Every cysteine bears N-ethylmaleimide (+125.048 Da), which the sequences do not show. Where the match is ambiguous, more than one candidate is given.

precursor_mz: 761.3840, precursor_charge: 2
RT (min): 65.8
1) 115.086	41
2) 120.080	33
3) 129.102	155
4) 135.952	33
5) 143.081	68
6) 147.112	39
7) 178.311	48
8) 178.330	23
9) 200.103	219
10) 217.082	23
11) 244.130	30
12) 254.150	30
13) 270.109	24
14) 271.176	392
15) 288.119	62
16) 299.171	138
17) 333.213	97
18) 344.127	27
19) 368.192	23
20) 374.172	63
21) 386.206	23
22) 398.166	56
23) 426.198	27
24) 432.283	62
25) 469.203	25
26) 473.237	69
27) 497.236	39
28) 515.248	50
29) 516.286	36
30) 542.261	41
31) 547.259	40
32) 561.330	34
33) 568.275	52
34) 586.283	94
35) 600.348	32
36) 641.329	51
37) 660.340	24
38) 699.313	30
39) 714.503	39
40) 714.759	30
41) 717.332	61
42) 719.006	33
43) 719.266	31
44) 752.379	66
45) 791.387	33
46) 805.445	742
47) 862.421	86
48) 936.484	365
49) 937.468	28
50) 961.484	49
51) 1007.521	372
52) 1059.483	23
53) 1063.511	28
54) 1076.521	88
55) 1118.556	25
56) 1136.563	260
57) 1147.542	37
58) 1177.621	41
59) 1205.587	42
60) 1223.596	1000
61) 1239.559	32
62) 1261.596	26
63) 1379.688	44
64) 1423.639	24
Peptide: AAGVSEAMPFEVSVK [99%]
Modified residues: none | Elemental formula: C67H108N16O22S | Monoisotopic mass: 1520.7545 Da | Mass error: -0.7 ppm | Cleavages seen: 10 of 14 | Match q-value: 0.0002
Peak assignments: 1223.60 [y11+], 805.45 [y7+], 271.18 [a4+], 1007.52 [y9+], 936.48 [y8+], 1136.56 [y10+], 200.10 [b3+], 129.10 [y1-H2O+], 299.17 [b4+], 333.21 [y3+], 586.28 [b7+], 473.24 [internal-PFEV], 143.08 [b2+], 752.38 [precursor-H2O++], 374.17 [internal-PFE], 288.12 [internal-SEA], 432.28 [y4+], 568.28 [b7-H2O+], 515.25 [b6+], 1379.69 [y13+], 1205.59 [y11-H2O+], 115.09 [a2+], 497.24 [b6-H2O+], 147.11 [y1+], 120.08 [imm(F)], 699.31 [b8-H2O+], 244.13 [internal-GVS], 1118.56 [y10-H2O+], 270.11 [internal-SEA-H2O], 368.19 [b5-H2O+], 386.21 [b5+], 217.08 [internal-SE]
Apparently also in the isolation window: ASTNADVAMLWEGR (2+, m/z 760.86): 547.26 [y4+], 791.39 [y6+], 862.42 [y7+], 1076.52 [y9+], 1261.60 [y11+]

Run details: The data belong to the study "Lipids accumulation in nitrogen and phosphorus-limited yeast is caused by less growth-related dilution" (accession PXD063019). The study's record names Yarrowia lipolytica and Rhodotorula toruloides. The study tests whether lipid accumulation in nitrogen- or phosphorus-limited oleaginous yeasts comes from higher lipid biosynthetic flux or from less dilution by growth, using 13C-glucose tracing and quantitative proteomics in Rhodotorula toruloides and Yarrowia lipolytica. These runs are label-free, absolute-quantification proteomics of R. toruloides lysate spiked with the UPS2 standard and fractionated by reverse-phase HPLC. Conditions of this sample: strain: IFO0880; material: cells; method: label-free data-dependent acquisition, Orbitrap Fusion Lumos. The proteins underwent trypsin digestion. Fragmentation by HCD.